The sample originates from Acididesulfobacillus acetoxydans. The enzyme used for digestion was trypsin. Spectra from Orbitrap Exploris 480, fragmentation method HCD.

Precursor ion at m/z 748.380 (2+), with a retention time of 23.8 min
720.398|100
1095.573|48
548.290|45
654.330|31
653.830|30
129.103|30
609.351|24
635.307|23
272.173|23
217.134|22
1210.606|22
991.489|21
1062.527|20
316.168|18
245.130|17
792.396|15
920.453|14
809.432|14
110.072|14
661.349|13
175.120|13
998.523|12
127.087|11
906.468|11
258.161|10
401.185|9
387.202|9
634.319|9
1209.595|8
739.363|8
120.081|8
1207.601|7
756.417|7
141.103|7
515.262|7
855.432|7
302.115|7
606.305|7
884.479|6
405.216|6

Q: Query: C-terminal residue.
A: Arginine (R).

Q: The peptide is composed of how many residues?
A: 14 residues in total.

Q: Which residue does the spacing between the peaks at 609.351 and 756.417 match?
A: The observed gap, 147.066, agrees with the residue mass of phenylalanine (F), 147.068.

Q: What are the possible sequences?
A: VWDPGGGAFPSHLR
How sure: 99%
Close rivals: none

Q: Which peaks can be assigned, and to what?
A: {"imm H": 110.072, "imm F": 120.081, "y1": 175.120, "a2": 258.161, "internal AFP": 316.168, "b3": 401.185, "y11(2+)": 548.290, "y5": 609.351, "y6": 756.417, "y8": 884.479, "y10": 998.523, "y11": 1095.573, "y12": 1210.606}

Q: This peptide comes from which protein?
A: Acyl-CoA N-acyltransferase (DEACI_0218, A0A8S0WDV5), residues 375 to 388.

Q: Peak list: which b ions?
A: b3.

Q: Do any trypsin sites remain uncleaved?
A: No site was missed.

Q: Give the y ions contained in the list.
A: y1, y5, y6, y8, y10, y11 and y12.